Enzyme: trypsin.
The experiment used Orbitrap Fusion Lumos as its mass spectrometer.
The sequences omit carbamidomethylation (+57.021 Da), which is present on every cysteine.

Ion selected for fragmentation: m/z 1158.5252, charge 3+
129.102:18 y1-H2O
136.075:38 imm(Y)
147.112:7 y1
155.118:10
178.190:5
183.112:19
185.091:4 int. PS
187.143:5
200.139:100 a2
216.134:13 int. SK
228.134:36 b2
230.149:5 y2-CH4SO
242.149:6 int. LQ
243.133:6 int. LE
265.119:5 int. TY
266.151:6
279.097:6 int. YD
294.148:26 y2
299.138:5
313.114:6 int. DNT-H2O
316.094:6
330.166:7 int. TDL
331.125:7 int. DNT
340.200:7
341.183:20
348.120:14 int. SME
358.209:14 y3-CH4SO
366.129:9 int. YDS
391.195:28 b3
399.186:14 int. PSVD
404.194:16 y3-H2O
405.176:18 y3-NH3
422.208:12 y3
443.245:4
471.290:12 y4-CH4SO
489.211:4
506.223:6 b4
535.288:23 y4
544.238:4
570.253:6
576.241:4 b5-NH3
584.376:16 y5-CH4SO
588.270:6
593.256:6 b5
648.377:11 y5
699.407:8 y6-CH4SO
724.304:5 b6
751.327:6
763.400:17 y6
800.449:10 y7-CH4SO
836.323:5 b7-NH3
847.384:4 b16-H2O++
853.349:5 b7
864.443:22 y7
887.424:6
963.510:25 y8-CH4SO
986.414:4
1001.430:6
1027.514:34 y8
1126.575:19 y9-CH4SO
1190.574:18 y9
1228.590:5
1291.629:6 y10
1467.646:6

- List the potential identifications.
  NLYDSMESKPSVDSGTLEDNTYYTDLLQM[+15.9949]K
Conf.: 99%
Close rivals: nothing close

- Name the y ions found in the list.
  y1, y2, y3, y4, y5, y6, y7, y8, y9 and y10.

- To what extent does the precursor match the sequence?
  Calc. m/z 1158.5252, error 0.0 ppm.